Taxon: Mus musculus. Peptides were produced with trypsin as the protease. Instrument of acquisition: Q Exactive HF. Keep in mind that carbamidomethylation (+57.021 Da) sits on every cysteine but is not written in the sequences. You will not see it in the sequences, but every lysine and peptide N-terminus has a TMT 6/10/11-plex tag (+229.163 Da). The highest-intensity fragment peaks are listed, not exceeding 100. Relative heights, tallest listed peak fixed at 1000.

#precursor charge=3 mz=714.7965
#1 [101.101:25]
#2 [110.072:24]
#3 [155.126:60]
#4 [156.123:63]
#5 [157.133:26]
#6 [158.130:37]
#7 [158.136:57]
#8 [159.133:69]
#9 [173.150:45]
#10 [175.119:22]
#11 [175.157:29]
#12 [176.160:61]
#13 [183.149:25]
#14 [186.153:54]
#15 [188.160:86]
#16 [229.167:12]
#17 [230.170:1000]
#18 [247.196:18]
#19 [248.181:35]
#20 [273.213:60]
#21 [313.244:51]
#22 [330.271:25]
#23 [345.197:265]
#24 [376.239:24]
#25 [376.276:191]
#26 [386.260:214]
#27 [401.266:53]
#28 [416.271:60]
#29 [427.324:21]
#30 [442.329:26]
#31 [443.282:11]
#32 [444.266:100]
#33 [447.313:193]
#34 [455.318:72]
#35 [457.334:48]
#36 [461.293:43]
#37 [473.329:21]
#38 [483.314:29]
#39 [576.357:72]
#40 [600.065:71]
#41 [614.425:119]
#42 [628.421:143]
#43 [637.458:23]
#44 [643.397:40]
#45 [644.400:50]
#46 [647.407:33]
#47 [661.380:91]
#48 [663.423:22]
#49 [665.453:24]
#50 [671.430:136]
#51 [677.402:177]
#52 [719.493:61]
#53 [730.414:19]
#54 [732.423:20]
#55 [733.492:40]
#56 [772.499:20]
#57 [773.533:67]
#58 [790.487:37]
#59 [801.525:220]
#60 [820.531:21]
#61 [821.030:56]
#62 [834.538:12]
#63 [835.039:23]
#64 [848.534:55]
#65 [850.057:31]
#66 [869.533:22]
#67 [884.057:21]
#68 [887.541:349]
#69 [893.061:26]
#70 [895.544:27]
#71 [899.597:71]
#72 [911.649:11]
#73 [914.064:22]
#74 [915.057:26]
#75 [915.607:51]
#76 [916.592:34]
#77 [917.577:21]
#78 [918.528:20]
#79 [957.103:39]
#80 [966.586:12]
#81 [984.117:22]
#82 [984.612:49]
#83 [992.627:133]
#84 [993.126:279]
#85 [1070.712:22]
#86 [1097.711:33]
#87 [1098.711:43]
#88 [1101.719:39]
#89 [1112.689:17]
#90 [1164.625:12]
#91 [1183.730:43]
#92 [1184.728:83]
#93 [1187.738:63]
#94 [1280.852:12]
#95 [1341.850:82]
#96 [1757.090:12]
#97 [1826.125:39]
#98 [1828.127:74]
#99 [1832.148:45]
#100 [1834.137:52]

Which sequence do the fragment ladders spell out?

Given a precursor m/z of 714.7965 and a charge of 3+, the neutral mass equals 2141.368 Da.

y ladder (C-terminus first), start = water + proton (19.018):
y1 376.276: +357.258 = K(+229.16)
y2 447.313: +71.037 = A
y3 576.357: +129.044 = E
y4 677.402: +101.045 = T
y5 790.487: +113.085 = L/I
y6 887.541: +97.054 = P
y8 1341.850: +454.309 = a gap (could be K(+229.16) + P, in either order)
Step from the final y ion to the whole peptide (MH+): 800.52 = an open gap

The b series goes from the N-terminus, and its starting value is a proton (1.007):
b1 345.197: +344.190 = D with the terminal +229.16
b2 444.266: +99.069 = V
b3 801.525: +357.259 = K(+229.16)

So far the sequence reads DVK(454.309 Da)PLTEAK, with masses in place of the unread parts. L is written for L/I.

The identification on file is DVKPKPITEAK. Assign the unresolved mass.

454.309 = PK(tmt) (calculated 454.311)
Its calculated mass is 2141.360 Da, and the precursor gives 2141.368.

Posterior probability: 99%
Fragment matches:
y1 376.276
y2 447.313
y3 576.357
y4 677.402
y5 790.487
y6 887.541
y8 1341.850
y8²⁺ 671.430
y9²⁺ 850.057
y10²⁺ 899.597
y10³⁺ 600.065
b1 345.197
b2 444.266
b3 801.525
b3²⁺ 401.266
b5²⁺ 628.421
b7²⁺ 733.492
b9²⁺ 848.534
b10²⁺ 884.057
y6-H2O 869.533
a2 416.271
a3 773.533
internal PKPI 665.453
internal PKPITE 895.544
internal VKPK 911.649
tag ion 230.170